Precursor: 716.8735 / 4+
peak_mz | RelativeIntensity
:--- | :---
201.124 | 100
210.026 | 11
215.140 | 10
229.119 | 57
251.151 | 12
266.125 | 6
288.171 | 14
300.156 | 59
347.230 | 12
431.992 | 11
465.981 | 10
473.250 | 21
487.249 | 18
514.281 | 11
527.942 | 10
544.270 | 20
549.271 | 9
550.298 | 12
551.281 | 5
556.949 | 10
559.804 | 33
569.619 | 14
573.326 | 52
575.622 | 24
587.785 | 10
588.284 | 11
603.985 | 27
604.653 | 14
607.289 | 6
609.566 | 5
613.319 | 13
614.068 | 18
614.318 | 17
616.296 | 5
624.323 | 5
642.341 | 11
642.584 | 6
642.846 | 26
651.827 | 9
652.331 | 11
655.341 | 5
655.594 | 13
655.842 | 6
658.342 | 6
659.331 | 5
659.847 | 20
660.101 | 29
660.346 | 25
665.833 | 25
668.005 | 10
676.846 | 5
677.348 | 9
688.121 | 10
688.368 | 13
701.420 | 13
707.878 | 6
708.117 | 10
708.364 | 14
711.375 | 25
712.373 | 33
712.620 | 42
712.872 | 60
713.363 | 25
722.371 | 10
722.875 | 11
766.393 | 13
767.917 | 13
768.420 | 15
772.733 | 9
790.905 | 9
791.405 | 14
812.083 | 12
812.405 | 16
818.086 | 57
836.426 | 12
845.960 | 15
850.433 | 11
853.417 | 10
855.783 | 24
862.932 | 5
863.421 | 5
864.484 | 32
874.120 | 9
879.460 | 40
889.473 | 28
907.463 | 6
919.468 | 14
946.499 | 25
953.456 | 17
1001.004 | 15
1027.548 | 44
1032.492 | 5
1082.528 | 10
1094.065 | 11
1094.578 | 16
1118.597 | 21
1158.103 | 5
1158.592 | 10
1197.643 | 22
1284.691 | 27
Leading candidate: DLALHQTGHNSGVIHSGIYYKPESLK (prob. 99%)
PTMs: none | Mass error: +1.1 ppm | Matched intensity: 70% | Cleavages seen: 21 of 25 | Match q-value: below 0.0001 | Measured neutral mass: 2863.465 Da | Residues the ladder does not order: T7-G8, P22-E23, S24-K26
Fragment assignments: 201.124 a2; 229.119 b2; 251.151 int LH; 266.125 int HQ; 300.156 b3; 347.230 y3; 487.249 b9++; 514.281 y8++; 544.270 b10++; 550.298 b5; 573.326 y5; 575.622 b17+++; 587.785 b11++; 588.284 b11++ 13C; 607.289 b12-H2O++; 613.319 b18+++; 616.296 b12++; 642.846 y11++; 659.847 y24++++; 660.101 y24++++ 13C; 660.346 b6-H2O; 665.833 b13++; 688.121 y25++++; 688.368 y25++++ 13C; 701.420 y6; 711.375 y12++; 712.373 prec-H2O++++; 712.620 prec-NH3++++; 712.872 prec-NH3++++ 13C; 713.363 b14-H2O++; 722.371 b14++; 722.875 b14++ 13C; 767.917 y13++; 768.420 y13++ 13C; 790.905 b15++; 791.405 b15++ 13C; 818.086 y22+++; 836.426 b8; 845.960 y15++; 855.783 y23+++; 862.932 b17++; 864.484 y7; 879.460 y24+++; 889.473 y16++; 919.468 b18++; 946.499 y17++; 1001.004 b19++; 1027.548 y8; 1082.528 b20++; 1094.065 y20++; 1158.103 y21++; 1197.643 y10; 1284.691 y11

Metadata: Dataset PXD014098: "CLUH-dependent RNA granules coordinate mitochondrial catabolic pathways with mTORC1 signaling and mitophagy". Sample origin: Mus musculus. The study asks how the mRNA-binding protein CLUH organises mitochondrial metabolism in liver cells in response to nutrients. Label-free proteomics compared primary hepatocytes from liver-specific Cluh knockout mice and wild-type littermates, under basal glucose-rich medium and after 2 h of HBSS starvation. Sample details: material: primary hepatocytes; genotype: liver-specific Cluh knockout. Proteins were digested with trypsin. Fragmentation was carried out by HCD, with Q Exactive as the instrument.